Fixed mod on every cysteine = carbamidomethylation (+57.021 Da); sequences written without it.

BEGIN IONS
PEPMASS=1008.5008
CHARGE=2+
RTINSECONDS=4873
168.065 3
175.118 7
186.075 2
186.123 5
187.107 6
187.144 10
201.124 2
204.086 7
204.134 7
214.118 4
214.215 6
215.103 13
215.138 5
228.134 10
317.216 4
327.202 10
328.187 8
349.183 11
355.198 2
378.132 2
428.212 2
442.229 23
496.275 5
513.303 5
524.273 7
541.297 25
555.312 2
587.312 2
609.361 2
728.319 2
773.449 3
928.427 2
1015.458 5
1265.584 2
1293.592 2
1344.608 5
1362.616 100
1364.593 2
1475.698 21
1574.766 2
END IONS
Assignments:
175.118	y1
186.123	int. NV-CO
187.107	a2
187.144	int. LT-CO
201.124	int. SL
214.118	int. NV
215.103	b2
215.138	int. LT
228.134	int. LN
327.202	int. VLN
328.187	b3
349.183	y3
442.229	b4
513.303	a5
524.273	b5-NH3
541.297	b5
728.319	y6
928.427	y8
1015.458	y9
1344.608	y12-H2O
1362.616	y12
1475.698	y13
1574.766	y14
Candidate sequences:
- DVLNVIPSYSSLTYDSSR, high, 99%
PTMs: none
Matched intensity: 84%
Bond coverage: 10 of 17
Source protein: F5/8 type C domain-containing protein (DPMN_003957, A0A9D4MPW6)
Protein positions: 2915-2932
Organism: Dreissena polymorpha

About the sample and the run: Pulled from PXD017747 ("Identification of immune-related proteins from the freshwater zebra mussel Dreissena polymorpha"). Material from Dreissena polymorpha was analysed. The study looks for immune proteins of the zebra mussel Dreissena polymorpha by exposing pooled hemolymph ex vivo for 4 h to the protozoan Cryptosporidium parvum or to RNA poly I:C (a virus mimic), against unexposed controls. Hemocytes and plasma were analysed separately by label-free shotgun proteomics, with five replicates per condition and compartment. Proteins were cut into peptides with trypsin. The experiment used Q Exactive HF as its mass spectrometer.